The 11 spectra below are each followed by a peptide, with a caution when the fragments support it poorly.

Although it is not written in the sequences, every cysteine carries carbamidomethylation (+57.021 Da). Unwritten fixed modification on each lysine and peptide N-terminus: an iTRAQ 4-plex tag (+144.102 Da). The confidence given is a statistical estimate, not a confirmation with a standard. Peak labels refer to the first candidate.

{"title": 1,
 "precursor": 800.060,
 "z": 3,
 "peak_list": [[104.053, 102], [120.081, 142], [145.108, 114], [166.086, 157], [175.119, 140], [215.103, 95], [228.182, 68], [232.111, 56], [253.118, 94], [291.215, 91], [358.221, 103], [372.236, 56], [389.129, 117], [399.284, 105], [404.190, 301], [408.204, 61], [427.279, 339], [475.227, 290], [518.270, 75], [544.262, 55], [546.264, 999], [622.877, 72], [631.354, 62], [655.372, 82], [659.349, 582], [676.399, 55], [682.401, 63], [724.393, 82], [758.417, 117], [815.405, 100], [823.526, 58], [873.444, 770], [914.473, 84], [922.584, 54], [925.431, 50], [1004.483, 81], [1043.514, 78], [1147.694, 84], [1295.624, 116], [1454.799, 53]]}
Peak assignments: [(166.086, "y1"), (253.118, "y2"), (1295.624, "y10"), (404.190, "b3"), (475.227, "b4"), (546.264, "b5"), (659.349, "b6"), (758.417, "b7"), (873.444, "b8"), (1004.483, "b9"), (518.270, "a5"), (631.354, "a6"), (215.103, "internal-VD"), (389.129, "internal-PMC"), (427.279, "internal-PGK"), (655.372, "internal-PGKPM"), (815.405, "internal-PGKPMC"), (104.053, "imm M"), (120.081, "imm F"), (145.108, "whole tag")]
Best match: SGDAAIVDMVPGKPMCVESF 99%
Calculated mass: 2397.1622 Da; Protein's organism: Mus musculus; Termini: one end was not made by the enzyme

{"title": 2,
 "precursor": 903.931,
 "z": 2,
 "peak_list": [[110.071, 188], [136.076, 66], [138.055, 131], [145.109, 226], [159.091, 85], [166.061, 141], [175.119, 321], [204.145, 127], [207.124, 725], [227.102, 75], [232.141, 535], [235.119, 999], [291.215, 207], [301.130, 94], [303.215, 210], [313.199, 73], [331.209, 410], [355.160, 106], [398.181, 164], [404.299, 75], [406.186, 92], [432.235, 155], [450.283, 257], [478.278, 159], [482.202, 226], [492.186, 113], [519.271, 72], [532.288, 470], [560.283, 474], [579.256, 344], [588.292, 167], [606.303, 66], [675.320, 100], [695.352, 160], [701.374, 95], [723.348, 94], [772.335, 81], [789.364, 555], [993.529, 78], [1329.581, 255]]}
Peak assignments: [(175.119, "y1"), (432.235, "y3"), (675.320, "y5"), (789.364, "y6"), (1329.581, "y11"), (232.141, "b1"), (331.209, "b2"), (478.278, "b3"), (772.335, "y6-NH3"), (313.199, "b2-H2O"), (204.145, "a1"), (303.215, "a2"), (450.283, "a3"), (355.160, "internal-PEQ"), (159.091, "imm W"), (145.109, "whole tag")]
Best match: SVFPEQAN(+0.98)NNEWAR 98%
Calculated mass: 1805.8455 Da; Protein's organism: Mus musculus

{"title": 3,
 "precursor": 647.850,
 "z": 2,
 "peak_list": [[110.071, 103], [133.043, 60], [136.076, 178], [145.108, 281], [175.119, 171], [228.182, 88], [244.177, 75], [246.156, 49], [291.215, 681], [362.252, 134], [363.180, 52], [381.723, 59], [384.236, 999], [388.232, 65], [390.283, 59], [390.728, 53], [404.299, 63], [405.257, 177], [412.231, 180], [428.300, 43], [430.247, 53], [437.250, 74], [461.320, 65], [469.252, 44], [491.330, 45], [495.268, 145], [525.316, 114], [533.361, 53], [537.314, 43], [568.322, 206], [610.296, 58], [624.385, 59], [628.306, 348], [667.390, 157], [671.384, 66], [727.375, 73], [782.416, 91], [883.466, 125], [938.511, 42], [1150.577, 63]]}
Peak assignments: [(291.215, "y1"), (405.257, "y2"), (568.322, "y3"), (667.390, "y4"), (782.416, "y5"), (883.466, "y6"), (412.231, "b3"), (628.306, "b5"), (727.375, "b6"), (388.232, "y2-NH3"), (495.268, "b4-H2O"), (610.296, "b5-H2O"), (384.236, "a3"), (136.076, "imm Y"), (145.108, "whole tag")]
Best match: D(-18.01)GLTDVYNK 85%
Calculated mass: 1293.6809 Da; Protein's organism: Mus musculus

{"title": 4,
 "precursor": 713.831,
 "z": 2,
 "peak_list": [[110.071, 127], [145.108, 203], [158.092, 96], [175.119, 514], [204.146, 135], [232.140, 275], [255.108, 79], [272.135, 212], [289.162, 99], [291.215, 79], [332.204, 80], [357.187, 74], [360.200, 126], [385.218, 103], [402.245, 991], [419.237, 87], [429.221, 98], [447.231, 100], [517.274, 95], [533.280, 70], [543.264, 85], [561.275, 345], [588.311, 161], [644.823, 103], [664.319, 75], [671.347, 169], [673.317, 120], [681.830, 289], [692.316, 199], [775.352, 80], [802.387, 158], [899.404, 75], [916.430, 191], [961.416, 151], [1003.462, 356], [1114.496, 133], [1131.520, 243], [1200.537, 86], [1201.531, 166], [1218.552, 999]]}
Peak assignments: [(175.119, "y1"), (289.162, "y2"), (402.245, "y3"), (517.274, "y4"), (588.311, "y5"), (232.140, "b1"), (360.200, "b2"), (447.231, "b3"), (561.275, "b4"), (692.316, "b5"), (158.092, "y1-NH3"), (272.135, "y2-NH3"), (385.218, "y3-NH3"), (671.347, "y6-CH4SO"), (802.387, "y7-CH4SO"), (916.430, "y8-CH4SO"), (1003.462, "y9-CH4SO"), (1131.520, "y10-CH4SO"), (429.221, "b3-H2O"), (543.264, "b4-H2O"), (775.352, "b6-CH4SO"), (961.416, "b8-CH4SO"), (204.146, "a1"), (332.204, "a2"), (419.237, "a3"), (533.280, "a4"), (664.319, "a5"), (681.830, "precursor-CH4SO++"), (145.108, "whole tag")]
Best match: SQSNMM(+15.99)ADINR 95%
Calculated mass: 1425.6462 Da; Protein's organism: Mus musculus; Termini: one end was not made by the enzyme

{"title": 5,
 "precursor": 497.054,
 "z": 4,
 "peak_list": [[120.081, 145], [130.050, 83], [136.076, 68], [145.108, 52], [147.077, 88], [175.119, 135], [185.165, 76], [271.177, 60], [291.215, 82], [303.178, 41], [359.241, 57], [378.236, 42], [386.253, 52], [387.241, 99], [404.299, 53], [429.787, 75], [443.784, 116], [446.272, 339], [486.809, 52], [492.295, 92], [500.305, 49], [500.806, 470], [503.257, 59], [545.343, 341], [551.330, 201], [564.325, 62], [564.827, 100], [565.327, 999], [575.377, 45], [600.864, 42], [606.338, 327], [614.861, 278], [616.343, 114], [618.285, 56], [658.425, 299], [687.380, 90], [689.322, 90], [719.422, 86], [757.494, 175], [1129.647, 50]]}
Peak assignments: [(175.119, "y1"), (359.241, "y3"), (446.272, "y4"), (545.343, "y5"), (658.425, "y6"), (757.494, "y7"), (303.178, "b2"), (575.377, "b3"), (387.241, "b5++"), (443.784, "b6++"), (500.806, "b7++"), (1129.647, "b8"), (565.327, "b8++"), (614.861, "b9++"), (271.177, "y2-NH3"), (378.236, "b5-H2O++"), (492.295, "b7-NH3++"), (145.108, "whole tag")]
Best match: ASKPTLNEVVIVSAIR 99%
Calculated mass: 1984.1924 Da; Protein's organism: Mus musculus; Termini: one end was not made by the enzyme

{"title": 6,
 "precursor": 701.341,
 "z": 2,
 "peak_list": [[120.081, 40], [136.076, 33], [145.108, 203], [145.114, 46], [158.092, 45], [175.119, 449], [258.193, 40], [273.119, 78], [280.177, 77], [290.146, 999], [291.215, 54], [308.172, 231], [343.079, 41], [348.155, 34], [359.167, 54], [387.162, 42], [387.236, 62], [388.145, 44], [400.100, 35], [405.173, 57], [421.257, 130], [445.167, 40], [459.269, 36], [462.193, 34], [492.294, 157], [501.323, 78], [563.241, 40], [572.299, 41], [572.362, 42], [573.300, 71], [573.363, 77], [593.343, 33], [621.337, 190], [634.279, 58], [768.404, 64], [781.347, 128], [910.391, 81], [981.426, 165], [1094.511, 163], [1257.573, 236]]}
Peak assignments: [(175.119, "y1"), (290.146, "y2"), (405.173, "y3"), (462.193, "y4"), (563.241, "y5"), (634.279, "y6"), (781.347, "y7"), (910.391, "y8"), (981.426, "y9"), (1094.511, "y10"), (308.172, "b1"), (421.257, "b2"), (492.294, "b3"), (621.337, "b4"), (768.404, "b5"), (158.092, "y1-NH3"), (273.119, "y2-NH3"), (387.162, "y3-H2O"), (388.145, "y3-NH3"), (445.167, "y4-NH3"), (280.177, "a1"), (593.343, "a4"), (348.155, "internal-AEF"), (120.081, "imm F"), (136.076, "imm Y"), (145.108, "whole tag")]
Best match: YLAEFATGN(+0.98)DR 99%
Calculated mass: 1400.6694 Da; Protein's organism: Mus musculus

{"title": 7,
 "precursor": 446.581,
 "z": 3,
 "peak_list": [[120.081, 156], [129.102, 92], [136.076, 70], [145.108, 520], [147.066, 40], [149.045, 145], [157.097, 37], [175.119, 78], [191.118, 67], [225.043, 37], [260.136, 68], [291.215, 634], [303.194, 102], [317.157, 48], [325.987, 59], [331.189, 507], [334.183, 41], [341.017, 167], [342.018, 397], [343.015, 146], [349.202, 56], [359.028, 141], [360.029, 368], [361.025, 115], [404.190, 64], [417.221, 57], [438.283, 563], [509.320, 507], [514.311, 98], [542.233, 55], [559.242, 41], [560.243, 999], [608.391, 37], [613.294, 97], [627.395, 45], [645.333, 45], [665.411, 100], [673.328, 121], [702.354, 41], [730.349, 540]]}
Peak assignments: [(291.215, "y1"), (438.283, "y2"), (509.320, "y3"), (608.391, "y4"), (665.411, "y5"), (260.136, "b1"), (317.157, "b2"), (560.243, "b4"), (673.328, "b5"), (730.349, "b6"), (542.233, "b4-H2O"), (417.221, "a3"), (645.333, "a5"), (702.354, "a6"), (129.102, "internal-GV-CO"), (157.097, "internal-GV"), (120.081, "imm F"), (145.108, "whole tag")]
Best match: N(+0.98)GQDLGVAFK 99%
Calculated mass: 1336.7231 Da; Protein's organism: Mus musculus

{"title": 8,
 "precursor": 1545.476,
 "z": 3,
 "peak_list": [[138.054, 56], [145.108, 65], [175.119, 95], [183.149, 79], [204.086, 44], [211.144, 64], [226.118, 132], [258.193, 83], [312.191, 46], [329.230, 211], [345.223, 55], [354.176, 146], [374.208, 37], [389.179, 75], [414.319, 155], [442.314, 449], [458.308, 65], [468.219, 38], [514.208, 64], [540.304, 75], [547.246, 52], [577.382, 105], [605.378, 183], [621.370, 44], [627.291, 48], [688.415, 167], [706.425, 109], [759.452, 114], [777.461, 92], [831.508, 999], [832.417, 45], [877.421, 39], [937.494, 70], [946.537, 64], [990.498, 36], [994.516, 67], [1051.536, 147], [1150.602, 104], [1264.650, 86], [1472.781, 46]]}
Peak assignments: [(175.119, "y1"), (345.223, "y3"), (458.308, "y4"), (621.370, "y5"), (831.508, "y7"), (946.537, "y8"), (258.193, "b1"), (329.230, "b2"), (442.314, "b3"), (605.378, "b4"), (706.425, "b5"), (777.461, "b6"), (937.494, "b7"), (994.516, "b8"), (1051.536, "b9"), (1150.602, "b10"), (1264.650, "b11"), (688.415, "b5-H2O"), (759.452, "b6-H2O"), (414.319, "a3"), (577.382, "a4"), (183.149, "internal-LP-CO"), (211.144, "internal-LP"), (226.118, "internal-PQ"), (312.191, "internal-PIT"), (354.176, "internal-PQQ"), (374.208, "internal-PLY"), (468.219, "internal-NPQQ"), (514.208, "internal-PQQC"), (540.304, "internal-PITLD"), (627.291, "internal-PQQCL"), (145.108, "whole tag")]
Best match: LALYTACGGVNPQQCLPITLDVGTEN(+0.98)EELLKDPLYIGLR picked at isotope +1 40%; else LALYTACGGVNPQQCLPITLDVGTENEELLKDPLYIGLR picked at isotope +2 20%; else LALYTACGGVNPQ(+0.98)QCLPITLDVGTENEELLKDPLYIGLR picked at isotope +1 10%; else LALYTACGGVNPQQ(+0.98)CLPITLDVGTENEELLKDPLYIGLR picked at isotope +1 10%
Protein's organism: Mus musculus

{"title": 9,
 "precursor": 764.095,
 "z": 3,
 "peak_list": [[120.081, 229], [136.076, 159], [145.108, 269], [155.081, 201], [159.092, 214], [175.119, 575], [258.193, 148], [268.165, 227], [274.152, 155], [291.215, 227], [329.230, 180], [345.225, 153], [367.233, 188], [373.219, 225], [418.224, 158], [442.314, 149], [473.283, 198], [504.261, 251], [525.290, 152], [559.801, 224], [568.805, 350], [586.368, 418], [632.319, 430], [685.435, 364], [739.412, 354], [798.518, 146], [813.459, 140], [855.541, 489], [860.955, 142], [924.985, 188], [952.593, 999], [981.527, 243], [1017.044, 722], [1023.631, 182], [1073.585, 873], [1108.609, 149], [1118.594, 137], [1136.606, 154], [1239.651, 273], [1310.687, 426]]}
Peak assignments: nothing assigned
Best match: none found

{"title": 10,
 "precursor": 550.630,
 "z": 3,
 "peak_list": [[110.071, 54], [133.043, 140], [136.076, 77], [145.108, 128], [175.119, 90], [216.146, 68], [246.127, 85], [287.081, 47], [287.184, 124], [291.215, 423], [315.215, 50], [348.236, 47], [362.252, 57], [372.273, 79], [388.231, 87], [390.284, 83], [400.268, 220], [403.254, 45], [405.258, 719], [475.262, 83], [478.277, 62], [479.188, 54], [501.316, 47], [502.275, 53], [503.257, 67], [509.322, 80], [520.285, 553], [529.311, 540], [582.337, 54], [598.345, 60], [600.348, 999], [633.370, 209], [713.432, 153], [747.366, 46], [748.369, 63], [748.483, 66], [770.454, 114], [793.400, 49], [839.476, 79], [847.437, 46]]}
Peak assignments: [(291.215, "y1"), (405.258, "y2"), (520.285, "y3"), (633.370, "y4"), (793.400, "y5"), (216.146, "b1"), (287.184, "b2"), (400.268, "b3"), (529.311, "b4"), (600.348, "b5"), (713.432, "b6"), (770.454, "b7"), (388.231, "y2-NH3"), (502.275, "y3-H2O"), (503.257, "y3-NH3"), (582.337, "b5-H2O"), (839.476, "b8-H2O"), (372.273, "a3"), (501.316, "a4"), (133.043, "imm C(cam)"), (145.108, "whole tag")]
Best match: AALEALGSCLN(+0.98)NK 98%
Calculated mass: 1648.8698 Da; Protein's organism: Mus musculus

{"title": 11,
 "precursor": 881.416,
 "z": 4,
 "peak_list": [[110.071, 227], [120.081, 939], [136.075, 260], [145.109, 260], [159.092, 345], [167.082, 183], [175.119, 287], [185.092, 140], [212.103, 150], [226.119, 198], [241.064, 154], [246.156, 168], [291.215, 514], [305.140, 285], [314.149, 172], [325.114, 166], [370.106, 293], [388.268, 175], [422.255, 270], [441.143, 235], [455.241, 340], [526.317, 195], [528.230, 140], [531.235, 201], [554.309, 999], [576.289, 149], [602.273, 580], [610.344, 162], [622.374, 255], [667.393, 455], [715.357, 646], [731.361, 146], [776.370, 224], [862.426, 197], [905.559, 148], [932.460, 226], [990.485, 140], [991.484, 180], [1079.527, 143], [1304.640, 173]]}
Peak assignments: [(175.119, "y1"), (576.289, "y4"), (1304.640, "b9-H2O"), (110.071, "imm H"), (120.081, "imm F"), (136.075, "imm Y"), (159.092, "imm W"), (145.109, "whole tag")]
Best match: HFIQDTCLYECSPNLGPWIQQVDQSWR picked at isotope +1 45%; else HFIQDTCLYECSPN(+0.98)LGPWIQQVDQSWR 5%

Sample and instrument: The sample under study is from Mus musculus. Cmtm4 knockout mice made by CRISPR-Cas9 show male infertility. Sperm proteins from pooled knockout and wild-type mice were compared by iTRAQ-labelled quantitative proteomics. Sample conditions: material: sperm; itraq mix: Cmtm4 knockout and wild type. Enzyme: trypsin. MS instrument: Q Exactive.